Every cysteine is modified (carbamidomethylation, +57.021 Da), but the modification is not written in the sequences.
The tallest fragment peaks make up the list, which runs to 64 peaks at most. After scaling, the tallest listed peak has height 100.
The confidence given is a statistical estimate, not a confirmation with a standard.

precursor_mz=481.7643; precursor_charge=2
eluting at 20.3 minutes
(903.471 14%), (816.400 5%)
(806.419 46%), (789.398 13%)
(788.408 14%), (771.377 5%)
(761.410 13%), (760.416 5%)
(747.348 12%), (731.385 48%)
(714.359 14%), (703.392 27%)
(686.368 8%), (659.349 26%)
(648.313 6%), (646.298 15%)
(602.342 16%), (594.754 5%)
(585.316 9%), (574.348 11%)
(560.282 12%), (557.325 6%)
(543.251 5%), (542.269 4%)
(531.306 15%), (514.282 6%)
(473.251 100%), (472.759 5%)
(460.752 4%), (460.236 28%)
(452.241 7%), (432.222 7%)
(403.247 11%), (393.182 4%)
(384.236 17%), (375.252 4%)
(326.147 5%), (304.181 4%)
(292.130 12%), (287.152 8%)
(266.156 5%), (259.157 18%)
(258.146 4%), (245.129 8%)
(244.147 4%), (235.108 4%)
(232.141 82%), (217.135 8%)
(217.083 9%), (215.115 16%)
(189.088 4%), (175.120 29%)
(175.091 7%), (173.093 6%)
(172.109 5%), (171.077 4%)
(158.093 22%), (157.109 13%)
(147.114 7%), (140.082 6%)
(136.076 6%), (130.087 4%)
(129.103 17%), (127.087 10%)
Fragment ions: 157.109 y1-H2O, 158.093 y1-NH3, 175.120 y1, 215.115 y2-NH3, 232.141 y2, 266.156 b4++, 287.152 b2-NH3, 304.181 b2, 375.252 a3, 403.247 b3, 432.222 y4, 472.759 prec-H2O++, 473.251 prec-NH3++, 514.282 b4-NH3, 531.306 b4, 542.269 y5-H2O, 543.251 y5-NH3, 560.282 y5, 574.348 a5, 585.316 b5-NH3, 602.342 b5, 659.349 y6, 703.392 a6, 714.359 b6-NH3, 731.385 b6, 760.416 a7, 771.377 b7-NH3, 788.408 b7, 789.398 y7-NH3, 806.419 y7
Candidate sequences:
1. RFVQAEGR | 0.99
Molecular formula: C41H67N15O12
Matched intensity: 67%
Bonds covered: 7 of 7
Protein match: Tumor necrosis factor receptor type 1-associated DEATH domain protein (TRADD, Q15628)
Species: Homo sapiens
Order not fixed by the main ion series: none

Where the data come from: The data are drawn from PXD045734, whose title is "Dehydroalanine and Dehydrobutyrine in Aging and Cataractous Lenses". Taxon: Homo sapiens. Sample details: material: lens fiber cells; extract: urea-insoluble fraction; lens region: inner nucleus. Digestion of the proteins employed trypsin. Fragmentation by HCD; spectra measured on Q Exactive.